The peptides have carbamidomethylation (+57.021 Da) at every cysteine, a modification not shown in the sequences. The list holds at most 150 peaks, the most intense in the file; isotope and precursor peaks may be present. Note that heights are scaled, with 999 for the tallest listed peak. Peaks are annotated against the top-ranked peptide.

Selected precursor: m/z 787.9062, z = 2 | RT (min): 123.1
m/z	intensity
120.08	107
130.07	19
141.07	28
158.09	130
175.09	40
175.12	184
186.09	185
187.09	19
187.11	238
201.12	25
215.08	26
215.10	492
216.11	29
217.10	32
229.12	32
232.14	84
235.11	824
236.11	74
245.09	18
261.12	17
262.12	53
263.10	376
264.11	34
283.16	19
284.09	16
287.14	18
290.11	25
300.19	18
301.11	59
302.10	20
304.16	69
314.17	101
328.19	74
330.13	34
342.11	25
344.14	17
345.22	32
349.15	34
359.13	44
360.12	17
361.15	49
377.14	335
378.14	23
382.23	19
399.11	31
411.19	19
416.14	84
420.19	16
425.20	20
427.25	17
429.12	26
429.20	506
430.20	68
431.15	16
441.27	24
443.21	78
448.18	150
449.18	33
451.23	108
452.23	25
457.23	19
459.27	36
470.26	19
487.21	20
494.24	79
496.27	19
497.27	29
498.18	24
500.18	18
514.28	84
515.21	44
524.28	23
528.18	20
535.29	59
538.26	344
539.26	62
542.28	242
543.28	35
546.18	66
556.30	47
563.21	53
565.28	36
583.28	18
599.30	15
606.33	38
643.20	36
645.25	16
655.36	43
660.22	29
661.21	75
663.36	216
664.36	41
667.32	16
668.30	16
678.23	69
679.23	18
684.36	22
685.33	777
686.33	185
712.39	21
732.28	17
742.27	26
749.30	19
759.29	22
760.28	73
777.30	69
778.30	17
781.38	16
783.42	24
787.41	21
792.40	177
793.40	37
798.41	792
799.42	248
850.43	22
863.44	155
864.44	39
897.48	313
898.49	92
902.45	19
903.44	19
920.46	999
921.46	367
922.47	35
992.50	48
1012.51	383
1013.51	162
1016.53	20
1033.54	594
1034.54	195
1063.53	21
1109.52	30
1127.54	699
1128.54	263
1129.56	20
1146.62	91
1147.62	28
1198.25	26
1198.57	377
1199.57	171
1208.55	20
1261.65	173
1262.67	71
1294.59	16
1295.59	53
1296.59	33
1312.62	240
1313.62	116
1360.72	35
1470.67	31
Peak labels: y1 +R (175.12) | y2 +G (232.14) | y3 +I (345.22) | y4 +N (459.27) | y5 +F (606.33) | y6 +G (663.36) | y7 +E (792.40) | y8 +A (863.44) | y9 +G (920.46) | y10 +L (1033.54) | y11 +I (1146.62) | y12 +D (1261.65) | y13 +V (1360.72) | b2 +DV (215.10) | b3 +V (314.17) | b4 +D (429.20) | b5 +I (542.28) | b6 +L (655.36) | b7 +G (712.39) | b8 +A (783.42) | y1-NH3 (158.09) | y9-H2O (902.45) | y9-NH3 (903.44) | a2 (187.11) | a5 (514.28) | internal-VDI (328.19) | internal-VVDI (427.25) | internal-VDIL (441.27) | immonium F (120.08) | b2 isotope (216.11) | b4 isotope (430.20) | b5 isotope (543.28) | y6 isotope (664.36) | y7 isotope (793.40) | y8 isotope (864.44) | y9 isotope (921.46) | y10 isotope (1034.54) | y12 isotope (1262.67)
Candidate sequences:
- DVVDILGAEGFNIGR, probable
Mods: none | Elemental formula: C69H111N19O23 | Precursor neutral mass: 1573.798 Da | Order taken from the database: D1-V2
Probably mixed in: DFNADDVIFSFER (2+, m/z 787.86): b2 (263.10) | y2 (304.16) | b3 (377.14) | b4 (448.18) | y3 (451.23) | y4 (538.26) | b5 (563.21) | b6 (678.23) | y5 (685.33) | b7 (777.30) | y6 (798.41) | y7 (897.48) | y8 (1012.51) | y9 (1127.54) | y10 (1198.57) | y11 (1312.62)

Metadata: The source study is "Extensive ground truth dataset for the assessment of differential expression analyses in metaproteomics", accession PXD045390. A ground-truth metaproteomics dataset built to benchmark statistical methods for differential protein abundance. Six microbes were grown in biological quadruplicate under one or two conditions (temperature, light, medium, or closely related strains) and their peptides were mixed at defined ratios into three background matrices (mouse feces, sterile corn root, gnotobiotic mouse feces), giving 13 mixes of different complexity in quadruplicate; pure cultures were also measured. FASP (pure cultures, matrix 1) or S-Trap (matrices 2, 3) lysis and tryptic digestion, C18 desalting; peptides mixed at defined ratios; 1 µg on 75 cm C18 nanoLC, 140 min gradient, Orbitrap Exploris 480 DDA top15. The digest was prepared with trypsin. Instrument used: Orbitrap Exploris 480. Fragmentation used: HCD.